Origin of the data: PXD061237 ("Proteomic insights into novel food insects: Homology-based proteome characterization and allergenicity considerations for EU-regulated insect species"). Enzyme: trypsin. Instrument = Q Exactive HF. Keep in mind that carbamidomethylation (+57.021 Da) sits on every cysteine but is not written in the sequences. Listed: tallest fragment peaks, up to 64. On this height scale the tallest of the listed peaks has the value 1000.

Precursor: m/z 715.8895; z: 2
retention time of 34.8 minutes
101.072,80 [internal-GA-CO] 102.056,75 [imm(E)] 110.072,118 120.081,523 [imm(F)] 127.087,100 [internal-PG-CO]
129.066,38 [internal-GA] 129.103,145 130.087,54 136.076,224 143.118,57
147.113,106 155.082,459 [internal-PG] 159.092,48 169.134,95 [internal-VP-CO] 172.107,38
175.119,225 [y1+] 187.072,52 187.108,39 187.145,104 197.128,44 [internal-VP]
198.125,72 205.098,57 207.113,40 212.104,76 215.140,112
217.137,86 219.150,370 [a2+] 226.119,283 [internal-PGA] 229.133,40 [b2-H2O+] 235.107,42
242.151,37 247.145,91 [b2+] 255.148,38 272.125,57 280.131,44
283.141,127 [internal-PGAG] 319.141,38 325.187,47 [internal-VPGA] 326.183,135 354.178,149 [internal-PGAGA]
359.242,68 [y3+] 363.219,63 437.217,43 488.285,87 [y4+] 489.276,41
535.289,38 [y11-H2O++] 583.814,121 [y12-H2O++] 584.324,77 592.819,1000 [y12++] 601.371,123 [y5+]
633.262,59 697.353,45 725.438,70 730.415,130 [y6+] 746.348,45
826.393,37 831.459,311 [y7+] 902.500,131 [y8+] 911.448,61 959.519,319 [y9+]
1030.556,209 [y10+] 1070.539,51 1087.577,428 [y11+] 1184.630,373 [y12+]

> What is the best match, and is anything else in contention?
FVPGAGATEIELAR (0.99)

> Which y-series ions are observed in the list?
y1, y3, y4, y5, y6, y7, y8, y9, y10, y11 and y12.

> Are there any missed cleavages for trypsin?
No site was missed.